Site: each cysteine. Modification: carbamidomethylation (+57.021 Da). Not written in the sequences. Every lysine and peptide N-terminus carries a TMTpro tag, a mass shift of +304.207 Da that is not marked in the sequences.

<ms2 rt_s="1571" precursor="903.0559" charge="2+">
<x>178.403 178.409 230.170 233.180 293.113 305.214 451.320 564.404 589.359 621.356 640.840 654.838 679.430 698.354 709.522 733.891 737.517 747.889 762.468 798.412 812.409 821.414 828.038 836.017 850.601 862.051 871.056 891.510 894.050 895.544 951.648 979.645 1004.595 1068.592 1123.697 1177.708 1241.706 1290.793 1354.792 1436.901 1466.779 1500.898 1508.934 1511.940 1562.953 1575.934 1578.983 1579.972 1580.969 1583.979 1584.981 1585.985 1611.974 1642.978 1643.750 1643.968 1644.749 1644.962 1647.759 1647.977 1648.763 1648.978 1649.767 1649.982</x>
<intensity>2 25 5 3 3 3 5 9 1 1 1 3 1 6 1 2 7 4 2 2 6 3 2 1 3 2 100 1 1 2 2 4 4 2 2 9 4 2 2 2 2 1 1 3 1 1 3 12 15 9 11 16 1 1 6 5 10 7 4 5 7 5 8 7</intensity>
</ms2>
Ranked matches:
1. KLEM(+15.99)DLK (highly likely)
Modified residues: oxidation on M4 | Theoretical neutral mass: 1804.0950 Da | Error: +1.2 ppm | Matched intensity: 43% | Bond coverage: 6 of 6 | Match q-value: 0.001 | Organism: Homo sapiens | Measured neutral mass: 1804.097 Da | Residues whose order the peaks leave open: none
Ions assigned:
y1 451.320
y2 564.404
y3 679.430
y6 1068.592
b1 737.517
b2 850.601
b3 979.645
b5 1241.706
b5++ 621.356
b6 1354.792
y4-CH4SO 762.468
y5-CH4SO 891.510
y6-CH4SO 1004.595
b5-CH4SO 1177.708
b6-CH4SO 1290.793
a1 709.522
a3 951.648
precursor-CH4SO++ 871.056
precursor-H2O++ 894.050
intact tag 305.214

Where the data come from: The sample was taken from Homo sapiens. The sample: strain: HCT116; material: cell lysate; extract: soluble fraction after 48-58 °C heat gradient; multiplexed treatments: water control, O-acetyl-ADP-ribose, ADP-ribose, nicotinamide, NAD, AMP (1 mM each). For digestion, trypsin was used. Instrument: Orbitrap Fusion Lumos, HCD.